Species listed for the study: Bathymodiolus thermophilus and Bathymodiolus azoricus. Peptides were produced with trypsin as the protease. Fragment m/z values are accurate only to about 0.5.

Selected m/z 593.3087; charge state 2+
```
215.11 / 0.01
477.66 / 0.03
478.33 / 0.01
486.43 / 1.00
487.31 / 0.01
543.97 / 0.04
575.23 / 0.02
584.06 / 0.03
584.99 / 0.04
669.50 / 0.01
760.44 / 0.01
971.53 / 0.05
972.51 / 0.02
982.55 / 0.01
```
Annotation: y_10 at 971.53, y_10(2+) at 486.43, y_11(2+) at 543.97, b_2 at 215.11, b_10 at 982.55, y_10 M+1 at 972.51
Sequence: VDPNGDVTIAGK (confidence 0.90)
Modifications: none
Molecular formula: C50H84N14O19
Monoisotopic mass: 1184.6037 Da
Precursor mass error: -0.7 ppm
Share of listed intensity explained: 87%
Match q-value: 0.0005
Observed mass: 1184.603 Da